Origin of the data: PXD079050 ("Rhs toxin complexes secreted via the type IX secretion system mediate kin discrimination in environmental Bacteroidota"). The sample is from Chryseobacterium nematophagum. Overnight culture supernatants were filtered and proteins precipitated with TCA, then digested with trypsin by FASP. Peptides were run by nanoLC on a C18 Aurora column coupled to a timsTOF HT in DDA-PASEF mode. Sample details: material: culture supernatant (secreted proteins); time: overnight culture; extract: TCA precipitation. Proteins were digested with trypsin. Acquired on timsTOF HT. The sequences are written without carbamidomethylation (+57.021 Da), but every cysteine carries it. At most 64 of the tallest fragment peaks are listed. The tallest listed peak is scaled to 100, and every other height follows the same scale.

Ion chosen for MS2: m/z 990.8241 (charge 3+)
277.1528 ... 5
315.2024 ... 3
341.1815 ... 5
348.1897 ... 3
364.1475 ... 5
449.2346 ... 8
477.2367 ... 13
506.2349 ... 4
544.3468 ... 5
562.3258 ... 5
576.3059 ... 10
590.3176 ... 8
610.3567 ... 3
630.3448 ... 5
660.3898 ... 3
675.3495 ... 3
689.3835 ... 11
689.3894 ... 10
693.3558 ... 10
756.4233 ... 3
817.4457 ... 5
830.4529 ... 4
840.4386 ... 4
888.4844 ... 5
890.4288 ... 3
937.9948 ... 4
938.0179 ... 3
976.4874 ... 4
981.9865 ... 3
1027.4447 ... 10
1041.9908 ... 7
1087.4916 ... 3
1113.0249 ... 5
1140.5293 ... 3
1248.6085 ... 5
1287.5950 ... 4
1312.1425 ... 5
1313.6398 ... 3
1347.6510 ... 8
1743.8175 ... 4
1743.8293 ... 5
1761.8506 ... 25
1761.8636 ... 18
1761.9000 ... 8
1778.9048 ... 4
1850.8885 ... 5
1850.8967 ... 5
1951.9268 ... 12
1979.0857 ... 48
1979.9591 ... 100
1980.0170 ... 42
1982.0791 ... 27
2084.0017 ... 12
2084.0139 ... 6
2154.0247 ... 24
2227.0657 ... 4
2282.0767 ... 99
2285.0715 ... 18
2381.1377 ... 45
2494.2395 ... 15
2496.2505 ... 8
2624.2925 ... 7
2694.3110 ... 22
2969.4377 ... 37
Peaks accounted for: 277.1528 (b2+), 348.1897 (b3+), 477.2367 (b4+), 544.3468 (y6+), 562.3258 (a5+), 590.3176 (b5+), 689.3894 (b6+), 756.4233 (y8+), 817.4457 (b8+), 888.4844 (b9+), 890.4288 (y17++), 976.4874 (y19++), 1041.9908 (y20++), 1113.0249 (y22++), 1312.1425 (y26++), 1347.6510 (y27++), 1761.8506 (y17-H2O+), 1850.8885 (y18+), 1951.9268 (y19+), 2154.0247 (y21+), 2282.0767 (y23+), 2381.1377 (y24+), 2494.2395 (y25+), 2694.3110 (y27+)
Leading candidate: IYAELVGAAMTADAYHMTAPHPDGVGAIK - 90%
PTMs: none | Formula: C132H204N34O40S2 | Calculated mass: 2969.4415 Da | Error: +3.0 ppm